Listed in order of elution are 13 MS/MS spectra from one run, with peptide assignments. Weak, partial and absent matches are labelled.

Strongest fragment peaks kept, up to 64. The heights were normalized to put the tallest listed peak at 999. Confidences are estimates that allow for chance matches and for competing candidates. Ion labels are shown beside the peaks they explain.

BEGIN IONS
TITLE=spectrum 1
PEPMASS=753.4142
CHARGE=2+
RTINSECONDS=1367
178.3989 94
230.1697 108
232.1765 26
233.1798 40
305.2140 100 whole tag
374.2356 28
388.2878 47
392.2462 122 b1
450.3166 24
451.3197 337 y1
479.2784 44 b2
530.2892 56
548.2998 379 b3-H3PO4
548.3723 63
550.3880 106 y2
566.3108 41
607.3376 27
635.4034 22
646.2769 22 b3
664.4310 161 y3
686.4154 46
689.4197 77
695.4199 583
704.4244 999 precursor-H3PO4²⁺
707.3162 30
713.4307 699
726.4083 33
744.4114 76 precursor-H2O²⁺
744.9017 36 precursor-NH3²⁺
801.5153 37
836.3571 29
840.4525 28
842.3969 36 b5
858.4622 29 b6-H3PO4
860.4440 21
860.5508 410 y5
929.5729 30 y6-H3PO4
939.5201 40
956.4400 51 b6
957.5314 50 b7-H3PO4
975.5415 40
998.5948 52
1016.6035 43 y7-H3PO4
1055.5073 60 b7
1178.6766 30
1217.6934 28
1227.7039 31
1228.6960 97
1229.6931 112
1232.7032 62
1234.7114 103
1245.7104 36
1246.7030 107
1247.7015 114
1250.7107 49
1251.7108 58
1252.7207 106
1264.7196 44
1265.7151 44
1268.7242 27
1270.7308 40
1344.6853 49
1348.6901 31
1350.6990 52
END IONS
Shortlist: {"[TMTpro]-SSS[Phospho]PVNVK[TMTpro]": 0.99}
Precursor error: -0.6 ppm; Share of listed intensity explained: 47%

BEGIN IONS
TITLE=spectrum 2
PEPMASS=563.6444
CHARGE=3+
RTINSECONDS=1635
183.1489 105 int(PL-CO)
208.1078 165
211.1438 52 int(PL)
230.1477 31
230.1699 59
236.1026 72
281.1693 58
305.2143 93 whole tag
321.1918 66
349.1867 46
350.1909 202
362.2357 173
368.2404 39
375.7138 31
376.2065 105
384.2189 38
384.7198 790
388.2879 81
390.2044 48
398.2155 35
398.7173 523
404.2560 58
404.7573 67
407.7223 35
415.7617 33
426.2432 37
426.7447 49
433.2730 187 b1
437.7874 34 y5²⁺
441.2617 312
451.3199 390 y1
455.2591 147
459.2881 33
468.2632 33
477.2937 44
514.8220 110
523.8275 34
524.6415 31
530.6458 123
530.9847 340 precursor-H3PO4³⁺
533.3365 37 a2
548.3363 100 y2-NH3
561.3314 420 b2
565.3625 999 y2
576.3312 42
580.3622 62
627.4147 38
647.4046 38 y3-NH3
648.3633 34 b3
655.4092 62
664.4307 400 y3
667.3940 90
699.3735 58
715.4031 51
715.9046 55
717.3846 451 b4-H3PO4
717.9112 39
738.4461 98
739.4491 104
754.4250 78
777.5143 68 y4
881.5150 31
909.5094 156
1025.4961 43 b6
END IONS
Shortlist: {"[TMTpro]-QQSS[Phospho]PLVNK[TMTpro]": 0.95}
Precursor error: -2.5 ppm; Share of listed intensity explained: 45%

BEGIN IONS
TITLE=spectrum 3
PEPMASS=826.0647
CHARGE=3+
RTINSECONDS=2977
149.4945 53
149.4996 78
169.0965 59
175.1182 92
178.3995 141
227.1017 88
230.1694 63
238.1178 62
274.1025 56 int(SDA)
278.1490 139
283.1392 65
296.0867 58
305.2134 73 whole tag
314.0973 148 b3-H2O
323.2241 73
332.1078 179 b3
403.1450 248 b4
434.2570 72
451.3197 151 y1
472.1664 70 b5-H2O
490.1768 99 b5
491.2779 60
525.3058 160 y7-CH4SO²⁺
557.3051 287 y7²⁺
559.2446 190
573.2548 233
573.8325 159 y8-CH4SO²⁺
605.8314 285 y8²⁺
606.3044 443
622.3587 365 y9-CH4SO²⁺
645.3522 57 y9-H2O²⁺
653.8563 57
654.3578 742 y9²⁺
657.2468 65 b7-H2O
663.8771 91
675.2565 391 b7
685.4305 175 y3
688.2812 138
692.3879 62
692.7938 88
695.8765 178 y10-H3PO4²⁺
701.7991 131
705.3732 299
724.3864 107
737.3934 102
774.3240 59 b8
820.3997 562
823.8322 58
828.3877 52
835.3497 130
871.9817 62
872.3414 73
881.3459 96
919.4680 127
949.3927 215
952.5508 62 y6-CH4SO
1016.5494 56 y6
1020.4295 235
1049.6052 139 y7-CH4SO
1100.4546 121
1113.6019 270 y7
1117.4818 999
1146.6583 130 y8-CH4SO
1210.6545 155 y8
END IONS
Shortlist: {"[Acetyl]-SSDASQGVITT[Phospho]PPPPSM[Oxidation]PHK[TMTpro]": 0.95}
Precursor error: +1.8 ppm; Share of listed intensity explained: 45%

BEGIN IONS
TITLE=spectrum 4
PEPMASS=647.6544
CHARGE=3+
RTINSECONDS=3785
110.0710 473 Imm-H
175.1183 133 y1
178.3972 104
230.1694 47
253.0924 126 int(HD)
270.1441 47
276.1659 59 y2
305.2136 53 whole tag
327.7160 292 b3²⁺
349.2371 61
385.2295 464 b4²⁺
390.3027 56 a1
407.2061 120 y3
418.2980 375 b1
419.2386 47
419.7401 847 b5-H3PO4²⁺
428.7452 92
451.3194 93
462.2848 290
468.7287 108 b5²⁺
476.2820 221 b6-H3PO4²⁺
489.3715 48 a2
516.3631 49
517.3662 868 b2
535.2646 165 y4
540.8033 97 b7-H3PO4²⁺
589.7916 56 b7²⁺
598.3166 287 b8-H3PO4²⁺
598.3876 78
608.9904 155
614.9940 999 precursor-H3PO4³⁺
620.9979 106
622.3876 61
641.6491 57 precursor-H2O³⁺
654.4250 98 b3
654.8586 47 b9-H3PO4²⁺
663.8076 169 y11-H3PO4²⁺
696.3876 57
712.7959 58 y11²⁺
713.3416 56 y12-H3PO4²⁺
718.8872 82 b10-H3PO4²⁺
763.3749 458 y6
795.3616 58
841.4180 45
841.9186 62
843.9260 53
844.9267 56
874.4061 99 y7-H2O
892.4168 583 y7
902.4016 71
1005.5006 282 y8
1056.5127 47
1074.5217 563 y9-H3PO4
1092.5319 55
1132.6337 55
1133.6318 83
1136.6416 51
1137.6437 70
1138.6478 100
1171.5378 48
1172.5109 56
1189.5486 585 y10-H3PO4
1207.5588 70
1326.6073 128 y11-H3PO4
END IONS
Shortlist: {"[TMTpro]-LVHDS[Phospho]LEDLQMTR": 0.99}
Precursor error: +0.7 ppm; Share of listed intensity explained: 80%

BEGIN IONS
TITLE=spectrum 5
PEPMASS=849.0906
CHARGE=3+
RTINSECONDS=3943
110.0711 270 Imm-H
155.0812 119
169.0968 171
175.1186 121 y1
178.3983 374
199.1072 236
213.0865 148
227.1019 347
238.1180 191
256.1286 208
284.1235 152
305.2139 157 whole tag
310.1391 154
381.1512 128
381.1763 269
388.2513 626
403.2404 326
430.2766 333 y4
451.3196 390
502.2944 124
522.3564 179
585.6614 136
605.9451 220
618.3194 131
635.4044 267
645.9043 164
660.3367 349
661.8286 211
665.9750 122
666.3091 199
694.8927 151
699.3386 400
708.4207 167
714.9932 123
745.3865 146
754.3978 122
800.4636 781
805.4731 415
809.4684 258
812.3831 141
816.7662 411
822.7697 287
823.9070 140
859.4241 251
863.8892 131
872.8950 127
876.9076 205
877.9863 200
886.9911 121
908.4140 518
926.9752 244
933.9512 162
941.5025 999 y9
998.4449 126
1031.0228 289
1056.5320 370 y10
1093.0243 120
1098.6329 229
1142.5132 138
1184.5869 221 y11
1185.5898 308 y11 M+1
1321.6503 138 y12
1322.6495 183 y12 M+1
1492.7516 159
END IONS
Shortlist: {"[TMTpro]-T[Phospho]PEASAIGLHQDPELGDAALR": 0.65, "[TMTpro]-TPEAS[Phospho]AIGLHQDPELGDAALR": 0.25}
The peaks do not settle the modification site.

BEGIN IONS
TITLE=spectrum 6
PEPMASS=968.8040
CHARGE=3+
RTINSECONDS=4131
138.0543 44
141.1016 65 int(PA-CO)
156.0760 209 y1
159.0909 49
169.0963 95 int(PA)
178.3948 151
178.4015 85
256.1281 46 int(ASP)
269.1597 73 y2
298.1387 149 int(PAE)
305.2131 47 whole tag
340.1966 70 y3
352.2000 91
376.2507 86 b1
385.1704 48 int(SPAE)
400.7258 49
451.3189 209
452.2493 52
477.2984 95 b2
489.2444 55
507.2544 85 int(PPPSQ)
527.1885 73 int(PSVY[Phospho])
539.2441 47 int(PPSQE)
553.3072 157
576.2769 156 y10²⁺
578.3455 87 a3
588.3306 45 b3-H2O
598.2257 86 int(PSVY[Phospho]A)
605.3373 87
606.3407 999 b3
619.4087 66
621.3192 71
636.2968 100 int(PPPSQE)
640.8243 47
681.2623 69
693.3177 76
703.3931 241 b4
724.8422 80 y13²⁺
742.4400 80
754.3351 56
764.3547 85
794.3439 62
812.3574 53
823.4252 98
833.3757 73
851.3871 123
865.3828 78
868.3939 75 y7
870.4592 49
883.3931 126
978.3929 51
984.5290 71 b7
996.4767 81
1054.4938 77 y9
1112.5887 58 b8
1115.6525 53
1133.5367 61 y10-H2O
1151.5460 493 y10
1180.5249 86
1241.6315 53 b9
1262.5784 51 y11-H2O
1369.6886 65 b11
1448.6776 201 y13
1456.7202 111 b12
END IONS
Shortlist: {"[TMTpro]-ATEPPPSQEGASPAEPSVY[Phospho]ATLAIH": 0.99}
Precursor error: -0.4 ppm; Share of listed intensity explained: 63%

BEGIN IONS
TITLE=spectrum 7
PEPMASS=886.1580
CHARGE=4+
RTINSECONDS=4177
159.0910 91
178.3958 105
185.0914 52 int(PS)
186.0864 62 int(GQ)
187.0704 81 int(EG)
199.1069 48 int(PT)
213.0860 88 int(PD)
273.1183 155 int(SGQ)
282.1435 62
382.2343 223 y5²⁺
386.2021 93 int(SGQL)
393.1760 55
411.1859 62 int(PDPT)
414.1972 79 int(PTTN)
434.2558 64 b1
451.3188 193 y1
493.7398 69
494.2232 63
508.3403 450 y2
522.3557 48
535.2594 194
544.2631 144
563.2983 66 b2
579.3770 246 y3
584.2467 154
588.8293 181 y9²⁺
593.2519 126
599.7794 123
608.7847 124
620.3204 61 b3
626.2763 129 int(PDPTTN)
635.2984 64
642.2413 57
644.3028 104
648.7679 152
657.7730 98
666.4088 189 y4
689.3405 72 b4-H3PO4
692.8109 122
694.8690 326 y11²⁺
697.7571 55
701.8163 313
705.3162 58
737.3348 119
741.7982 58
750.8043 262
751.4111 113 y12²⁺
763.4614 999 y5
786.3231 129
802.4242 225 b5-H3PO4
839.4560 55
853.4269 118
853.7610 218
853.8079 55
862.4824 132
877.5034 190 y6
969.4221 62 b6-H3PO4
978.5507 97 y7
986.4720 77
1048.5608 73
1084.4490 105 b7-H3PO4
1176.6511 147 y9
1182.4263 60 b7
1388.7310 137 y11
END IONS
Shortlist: {"[TMTpro]-EEGS[Phospho]LS[Phospho]DTEADAVSGQLPDPTTNPSAGK[TMTpro]": 0.98}
Precursor error: -0.4 ppm; Share of listed intensity explained: 58%

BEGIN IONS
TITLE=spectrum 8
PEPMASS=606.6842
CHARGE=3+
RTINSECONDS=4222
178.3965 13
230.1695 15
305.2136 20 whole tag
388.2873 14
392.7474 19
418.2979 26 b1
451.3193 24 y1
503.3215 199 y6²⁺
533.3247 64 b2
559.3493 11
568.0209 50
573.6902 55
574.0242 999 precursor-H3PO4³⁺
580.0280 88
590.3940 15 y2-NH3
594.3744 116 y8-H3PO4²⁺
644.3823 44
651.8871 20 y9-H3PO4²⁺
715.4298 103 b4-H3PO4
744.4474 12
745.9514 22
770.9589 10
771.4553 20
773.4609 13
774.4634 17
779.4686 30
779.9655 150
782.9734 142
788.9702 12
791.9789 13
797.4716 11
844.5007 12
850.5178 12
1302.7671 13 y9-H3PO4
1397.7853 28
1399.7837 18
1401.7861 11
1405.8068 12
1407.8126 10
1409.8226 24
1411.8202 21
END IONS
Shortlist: {"[TMTpro]-IDIS[Phospho]PSTLRK[TMTpro]": 0.90}
Precursor error: -0.1 ppm; Share of listed intensity explained: 64%

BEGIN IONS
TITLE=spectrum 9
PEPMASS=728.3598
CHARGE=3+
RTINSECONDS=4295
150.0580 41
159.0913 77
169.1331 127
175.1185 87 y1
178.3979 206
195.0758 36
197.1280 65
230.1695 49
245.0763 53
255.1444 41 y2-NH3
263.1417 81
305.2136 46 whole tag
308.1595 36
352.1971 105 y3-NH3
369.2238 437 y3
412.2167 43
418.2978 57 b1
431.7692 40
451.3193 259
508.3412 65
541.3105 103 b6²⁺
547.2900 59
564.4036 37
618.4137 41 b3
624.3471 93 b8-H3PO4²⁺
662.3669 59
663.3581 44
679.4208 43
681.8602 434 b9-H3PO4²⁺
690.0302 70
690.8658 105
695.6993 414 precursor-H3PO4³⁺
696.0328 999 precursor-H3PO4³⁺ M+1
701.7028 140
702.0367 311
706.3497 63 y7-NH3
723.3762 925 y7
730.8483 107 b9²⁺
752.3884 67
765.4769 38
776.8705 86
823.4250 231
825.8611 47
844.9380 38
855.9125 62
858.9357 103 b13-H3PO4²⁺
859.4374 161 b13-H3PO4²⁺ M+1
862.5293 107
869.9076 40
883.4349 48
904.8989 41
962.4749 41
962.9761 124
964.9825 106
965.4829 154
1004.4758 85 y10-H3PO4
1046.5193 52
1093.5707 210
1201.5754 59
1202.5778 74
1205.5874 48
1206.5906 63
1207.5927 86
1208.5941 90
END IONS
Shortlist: {"[TMTpro]-LSLC[Carbamidomethyl]FRPS[Phospho]DPGAEPPR": 0.90}
Precursor error: +0.4 ppm; Share of listed intensity explained: 52%

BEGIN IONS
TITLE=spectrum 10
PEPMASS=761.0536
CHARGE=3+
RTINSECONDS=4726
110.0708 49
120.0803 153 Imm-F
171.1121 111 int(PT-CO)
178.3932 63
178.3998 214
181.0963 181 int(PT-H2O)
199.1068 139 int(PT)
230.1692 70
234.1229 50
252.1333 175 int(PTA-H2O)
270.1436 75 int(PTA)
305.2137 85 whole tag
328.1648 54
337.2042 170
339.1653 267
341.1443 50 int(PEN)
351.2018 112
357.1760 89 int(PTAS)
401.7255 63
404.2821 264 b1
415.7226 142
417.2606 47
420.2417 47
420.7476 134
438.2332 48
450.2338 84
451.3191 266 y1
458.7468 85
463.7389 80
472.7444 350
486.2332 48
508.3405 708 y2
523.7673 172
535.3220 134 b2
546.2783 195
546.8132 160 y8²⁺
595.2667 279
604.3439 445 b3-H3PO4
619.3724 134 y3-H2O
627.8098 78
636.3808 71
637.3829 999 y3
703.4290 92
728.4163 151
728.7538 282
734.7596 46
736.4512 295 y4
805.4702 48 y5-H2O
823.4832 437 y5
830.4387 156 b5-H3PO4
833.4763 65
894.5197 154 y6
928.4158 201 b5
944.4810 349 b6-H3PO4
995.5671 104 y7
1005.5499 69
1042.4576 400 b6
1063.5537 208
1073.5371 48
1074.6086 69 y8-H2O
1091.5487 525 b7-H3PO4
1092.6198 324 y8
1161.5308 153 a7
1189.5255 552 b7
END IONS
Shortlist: {"[TMTpro]-VMS[Phospho]PENFPTASVEGK[TMTpro]": 0.99}
Precursor error: +1.4 ppm; Share of listed intensity explained: 67%

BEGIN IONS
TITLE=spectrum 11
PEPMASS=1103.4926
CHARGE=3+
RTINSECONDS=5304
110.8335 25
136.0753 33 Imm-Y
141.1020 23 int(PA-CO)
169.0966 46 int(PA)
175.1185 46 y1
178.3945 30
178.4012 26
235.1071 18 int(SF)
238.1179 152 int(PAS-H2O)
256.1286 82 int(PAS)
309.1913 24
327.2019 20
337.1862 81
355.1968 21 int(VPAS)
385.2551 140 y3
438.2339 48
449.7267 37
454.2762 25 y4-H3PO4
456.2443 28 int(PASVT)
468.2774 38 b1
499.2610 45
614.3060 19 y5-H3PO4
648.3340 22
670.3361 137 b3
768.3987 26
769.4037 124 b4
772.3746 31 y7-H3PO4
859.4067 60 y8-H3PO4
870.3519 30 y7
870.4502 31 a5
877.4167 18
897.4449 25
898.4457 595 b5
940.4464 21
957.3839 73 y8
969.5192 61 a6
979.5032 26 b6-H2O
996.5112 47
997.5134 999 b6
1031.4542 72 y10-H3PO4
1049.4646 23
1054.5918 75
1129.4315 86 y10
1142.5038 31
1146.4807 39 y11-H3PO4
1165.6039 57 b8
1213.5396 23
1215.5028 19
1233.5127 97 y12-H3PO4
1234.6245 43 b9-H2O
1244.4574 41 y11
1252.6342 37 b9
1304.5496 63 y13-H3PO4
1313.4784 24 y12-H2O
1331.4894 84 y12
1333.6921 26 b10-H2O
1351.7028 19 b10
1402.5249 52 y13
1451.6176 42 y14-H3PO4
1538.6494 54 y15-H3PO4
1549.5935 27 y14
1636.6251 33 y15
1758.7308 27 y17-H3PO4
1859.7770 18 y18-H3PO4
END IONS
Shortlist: {"[TMTpro]-YSDVEVPASVTGYSFASDGDSGTC[Carbamidomethyl]S[Phospho]PLR": 0.99}
Precursor error: +0.2 ppm; Share of listed intensity explained: 85%

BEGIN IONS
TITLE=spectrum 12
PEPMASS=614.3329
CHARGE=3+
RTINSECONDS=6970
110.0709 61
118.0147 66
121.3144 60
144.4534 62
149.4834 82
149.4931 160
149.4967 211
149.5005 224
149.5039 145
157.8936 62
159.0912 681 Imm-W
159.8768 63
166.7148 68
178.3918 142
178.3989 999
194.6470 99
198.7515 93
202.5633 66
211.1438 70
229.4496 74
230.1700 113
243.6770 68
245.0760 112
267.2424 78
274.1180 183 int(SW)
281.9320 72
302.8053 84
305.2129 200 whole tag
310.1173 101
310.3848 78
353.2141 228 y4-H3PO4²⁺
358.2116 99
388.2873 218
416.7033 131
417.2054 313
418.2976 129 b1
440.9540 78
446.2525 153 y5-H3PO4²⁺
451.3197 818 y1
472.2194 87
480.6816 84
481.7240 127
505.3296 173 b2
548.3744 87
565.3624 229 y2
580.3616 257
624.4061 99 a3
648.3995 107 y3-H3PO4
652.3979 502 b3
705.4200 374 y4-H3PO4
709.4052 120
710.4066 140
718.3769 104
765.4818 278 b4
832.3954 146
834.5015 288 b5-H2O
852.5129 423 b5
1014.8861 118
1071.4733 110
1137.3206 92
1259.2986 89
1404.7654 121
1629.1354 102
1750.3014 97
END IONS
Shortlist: {"[TMTpro]-LSFLSWGT[Phospho]NK[TMTpro]": 0.99}
Precursor error: -0.7 ppm; Share of listed intensity explained: 44%

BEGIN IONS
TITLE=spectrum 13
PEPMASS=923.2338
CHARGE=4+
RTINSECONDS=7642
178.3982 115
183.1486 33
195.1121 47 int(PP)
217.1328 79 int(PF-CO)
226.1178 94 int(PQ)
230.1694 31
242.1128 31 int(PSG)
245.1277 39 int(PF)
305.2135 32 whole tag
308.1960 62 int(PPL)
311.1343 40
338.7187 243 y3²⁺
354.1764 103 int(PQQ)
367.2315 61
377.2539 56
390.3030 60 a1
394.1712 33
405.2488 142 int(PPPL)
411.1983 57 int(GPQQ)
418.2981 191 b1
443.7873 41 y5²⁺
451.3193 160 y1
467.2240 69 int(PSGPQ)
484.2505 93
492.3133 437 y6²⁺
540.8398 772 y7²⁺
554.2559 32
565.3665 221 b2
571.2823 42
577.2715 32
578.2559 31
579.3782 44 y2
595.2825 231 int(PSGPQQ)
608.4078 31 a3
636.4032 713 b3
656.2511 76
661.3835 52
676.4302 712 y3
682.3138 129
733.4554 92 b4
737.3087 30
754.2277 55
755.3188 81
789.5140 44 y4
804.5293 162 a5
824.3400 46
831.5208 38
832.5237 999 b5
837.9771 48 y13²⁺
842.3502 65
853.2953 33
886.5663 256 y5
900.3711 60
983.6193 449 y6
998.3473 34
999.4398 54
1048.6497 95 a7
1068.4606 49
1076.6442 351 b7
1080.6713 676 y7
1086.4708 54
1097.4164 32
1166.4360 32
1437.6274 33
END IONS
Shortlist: {"[TMTpro]-LFAPVPFPSGSTEDVS[Phospho]PSGPQQPPPLPQK[TMTpro]": 0.55, "[TMTpro]-LFAPVPFPSGS[Phospho]TEDVSPSGPQQPPPLPQK[TMTpro]": 0.15, "[TMTpro]-LFAPVPFPS[Phospho]GSTEDVSPSGPQQPPPLPQK[TMTpro]": 0.15, "[TMTpro]-LFAPVPFPSGST[Phospho]EDVSPSGPQQPPPLPQK[TMTpro]": 0.05}
The peaks do not settle the modification site.

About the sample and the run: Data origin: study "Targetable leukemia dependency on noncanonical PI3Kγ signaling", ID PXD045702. Taxonomy: Homo sapiens. Urea lysis, reduction/alkylation, LysC/trypsin digestion, TMTpro-18plex labelling, Fe-NTA phosphopeptide enrichment (mini-phos), StageTip desalting; nanoLC on Accucore C18 column, Orbitrap Fusion Lumos with FAIMSpro, high-resolution MS2. Cleaved with trypsin. Instrument used: Orbitrap Fusion Lumos. Fragmentation used: HCD.